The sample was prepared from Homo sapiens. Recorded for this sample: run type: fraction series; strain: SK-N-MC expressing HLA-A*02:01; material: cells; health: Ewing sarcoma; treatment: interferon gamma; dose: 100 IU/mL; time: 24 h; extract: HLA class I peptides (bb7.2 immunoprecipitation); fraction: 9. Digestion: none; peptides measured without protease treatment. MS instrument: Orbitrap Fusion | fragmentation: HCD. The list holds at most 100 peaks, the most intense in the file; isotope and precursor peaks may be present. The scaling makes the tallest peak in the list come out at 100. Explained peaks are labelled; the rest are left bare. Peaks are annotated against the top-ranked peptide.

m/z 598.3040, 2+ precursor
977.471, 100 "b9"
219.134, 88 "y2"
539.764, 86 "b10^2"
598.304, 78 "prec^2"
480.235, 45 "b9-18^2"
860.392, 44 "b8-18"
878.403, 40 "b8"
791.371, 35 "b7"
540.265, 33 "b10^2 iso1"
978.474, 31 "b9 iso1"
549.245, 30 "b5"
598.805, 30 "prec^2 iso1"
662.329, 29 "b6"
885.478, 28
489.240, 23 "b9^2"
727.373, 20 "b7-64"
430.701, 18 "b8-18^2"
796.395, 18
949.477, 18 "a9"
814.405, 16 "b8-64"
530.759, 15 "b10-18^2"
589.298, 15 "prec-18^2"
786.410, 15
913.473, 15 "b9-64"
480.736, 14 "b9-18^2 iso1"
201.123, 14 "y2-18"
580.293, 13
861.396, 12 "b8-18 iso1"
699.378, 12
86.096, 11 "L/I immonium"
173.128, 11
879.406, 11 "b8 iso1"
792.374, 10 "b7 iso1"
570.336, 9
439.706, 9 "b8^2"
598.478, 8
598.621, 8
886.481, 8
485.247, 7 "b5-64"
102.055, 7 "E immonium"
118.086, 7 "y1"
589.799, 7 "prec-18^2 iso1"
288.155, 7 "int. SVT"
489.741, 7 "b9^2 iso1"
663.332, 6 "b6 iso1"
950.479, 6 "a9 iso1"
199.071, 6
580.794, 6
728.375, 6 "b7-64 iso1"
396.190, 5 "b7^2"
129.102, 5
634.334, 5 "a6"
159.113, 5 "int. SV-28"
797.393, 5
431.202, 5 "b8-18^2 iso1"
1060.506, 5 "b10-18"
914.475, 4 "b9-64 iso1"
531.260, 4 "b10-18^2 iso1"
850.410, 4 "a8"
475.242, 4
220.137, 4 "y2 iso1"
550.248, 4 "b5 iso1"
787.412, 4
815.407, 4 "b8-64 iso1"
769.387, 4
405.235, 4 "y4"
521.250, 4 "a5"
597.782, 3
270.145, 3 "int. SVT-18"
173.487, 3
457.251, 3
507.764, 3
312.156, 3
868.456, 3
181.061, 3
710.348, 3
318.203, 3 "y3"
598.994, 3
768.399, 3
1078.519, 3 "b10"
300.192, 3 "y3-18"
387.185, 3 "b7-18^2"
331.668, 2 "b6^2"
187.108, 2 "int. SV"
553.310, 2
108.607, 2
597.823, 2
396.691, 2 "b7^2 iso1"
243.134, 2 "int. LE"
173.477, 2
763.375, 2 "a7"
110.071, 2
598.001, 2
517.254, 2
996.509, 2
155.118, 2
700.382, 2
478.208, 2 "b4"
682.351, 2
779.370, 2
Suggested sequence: RM[Oxidation]SSALESVTV
Confidence in the match: confident
Modifications: oxidation on M2 | Molecular formula: C48H86N14O19S | Precursor mass error: +1.7 ppm | Cleavages seen: 7 of 10 | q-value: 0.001 | Species: Homo sapiens | Observed mass: 1194.593 Da